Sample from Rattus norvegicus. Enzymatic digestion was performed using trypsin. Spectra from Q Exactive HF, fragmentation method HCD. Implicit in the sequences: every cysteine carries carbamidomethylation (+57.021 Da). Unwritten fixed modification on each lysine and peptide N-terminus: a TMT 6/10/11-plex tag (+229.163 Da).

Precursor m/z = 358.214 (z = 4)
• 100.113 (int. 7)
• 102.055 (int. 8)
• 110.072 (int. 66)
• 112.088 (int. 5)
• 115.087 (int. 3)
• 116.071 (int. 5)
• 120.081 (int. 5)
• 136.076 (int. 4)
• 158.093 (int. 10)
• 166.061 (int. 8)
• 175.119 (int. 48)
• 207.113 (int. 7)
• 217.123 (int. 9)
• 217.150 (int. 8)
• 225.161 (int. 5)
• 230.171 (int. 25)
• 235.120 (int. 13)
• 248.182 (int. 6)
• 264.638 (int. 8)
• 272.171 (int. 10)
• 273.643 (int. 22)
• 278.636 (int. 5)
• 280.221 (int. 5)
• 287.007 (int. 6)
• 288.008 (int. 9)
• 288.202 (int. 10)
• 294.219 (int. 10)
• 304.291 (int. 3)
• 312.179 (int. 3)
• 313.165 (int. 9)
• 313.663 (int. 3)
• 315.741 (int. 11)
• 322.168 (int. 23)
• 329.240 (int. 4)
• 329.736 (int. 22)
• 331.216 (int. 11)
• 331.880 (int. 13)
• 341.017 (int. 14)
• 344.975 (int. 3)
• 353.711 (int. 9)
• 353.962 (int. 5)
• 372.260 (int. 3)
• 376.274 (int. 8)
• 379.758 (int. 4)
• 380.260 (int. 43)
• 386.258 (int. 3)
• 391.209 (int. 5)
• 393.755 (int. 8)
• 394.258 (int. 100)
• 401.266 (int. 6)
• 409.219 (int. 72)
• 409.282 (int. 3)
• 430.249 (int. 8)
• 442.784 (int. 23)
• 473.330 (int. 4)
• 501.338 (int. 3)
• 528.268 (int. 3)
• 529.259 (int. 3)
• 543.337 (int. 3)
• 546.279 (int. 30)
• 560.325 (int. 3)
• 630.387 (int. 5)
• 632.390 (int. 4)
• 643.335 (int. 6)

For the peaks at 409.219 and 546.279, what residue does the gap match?
Peak-to-peak difference 137.060; matches histidine (H), residue mass 137.059.

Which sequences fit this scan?
KAEPHSFR (very high)

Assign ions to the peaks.
175.119 [y1]; 409.219 [y3]; 546.279 [y4]; 273.643 [y4^2+]; 643.335 [y5]; 322.168 [y5^2+]; 294.219 [b1^2+]; 329.736 [b2^2+]; 394.258 [b3^2+]; 442.784 [b4^2+]; 158.093 [y1-17]; 391.209 [y3-18]; 528.268 [y4-18]; 264.638 [y4-18^2+]; 313.165 [y5-18^2+]; 353.711 [precursor-18^4+]; 235.120 [int PH]; 102.055 [immonium E]; 110.072 [immonium H]; 112.088 [immonium R-17]; 120.081 [immonium F]; 230.171 [whole tag]; 353.962 [precursor-18^4+ M+1]

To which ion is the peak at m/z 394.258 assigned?
m/z 394.258 corresponds to b3^2+, i.e. the first 3 residues (KAE), charge 2+.